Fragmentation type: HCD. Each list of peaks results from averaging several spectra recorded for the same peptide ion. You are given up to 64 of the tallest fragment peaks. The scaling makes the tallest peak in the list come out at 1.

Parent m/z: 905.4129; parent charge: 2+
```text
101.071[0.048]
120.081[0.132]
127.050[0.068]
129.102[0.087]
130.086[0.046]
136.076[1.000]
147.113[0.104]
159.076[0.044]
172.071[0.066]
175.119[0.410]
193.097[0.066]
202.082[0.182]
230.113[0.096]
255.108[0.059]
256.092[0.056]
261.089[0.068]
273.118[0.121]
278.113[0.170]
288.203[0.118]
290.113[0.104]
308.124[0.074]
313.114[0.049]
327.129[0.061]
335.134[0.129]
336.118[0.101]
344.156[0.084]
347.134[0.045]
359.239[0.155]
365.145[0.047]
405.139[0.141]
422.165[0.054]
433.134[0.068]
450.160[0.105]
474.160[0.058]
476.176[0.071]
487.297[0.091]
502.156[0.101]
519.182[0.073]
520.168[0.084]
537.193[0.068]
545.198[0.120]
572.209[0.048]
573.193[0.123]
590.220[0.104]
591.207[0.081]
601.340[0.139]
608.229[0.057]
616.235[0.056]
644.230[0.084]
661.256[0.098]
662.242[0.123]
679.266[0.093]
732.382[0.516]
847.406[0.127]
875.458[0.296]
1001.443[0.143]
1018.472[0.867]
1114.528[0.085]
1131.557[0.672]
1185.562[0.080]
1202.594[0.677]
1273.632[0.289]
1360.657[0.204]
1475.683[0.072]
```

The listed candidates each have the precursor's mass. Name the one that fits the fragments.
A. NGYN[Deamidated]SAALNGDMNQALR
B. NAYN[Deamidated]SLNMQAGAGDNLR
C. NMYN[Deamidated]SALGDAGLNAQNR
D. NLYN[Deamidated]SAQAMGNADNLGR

A fits best. Totals of matched b and y ions: 19 for A, 2 for B, 1 for C and 2 for D.

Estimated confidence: highly likely
Other possibilities: N[Deamidated]GYNSAALNGDMNQALR (less likely)
Peak labels for the first candidate:
101.071,imm. Q
136.076,imm. Y
159.076,internal SA
172.071,b2
175.119,y1
230.113,internal SAA
288.203,y2
335.134,b3
336.118,internal GYN[Deamidated]
359.239,y3
422.165,a4
433.134,b4-17
450.160,b4
487.297,y4
519.182,b5-18
520.168,b5-17
537.193,b5
590.220,b6-18
591.207,b6-17
601.340,y5
608.229,b6
661.256,b7-18
662.242,b7-17
679.266,b7
732.382,y6
847.406,y7
1001.443,y9-17
1018.472,y9
1114.528,y10-17
1131.557,y10
1185.562,y11-17
1202.594,y11
1273.632,y12
1360.657,y13
1475.683,y14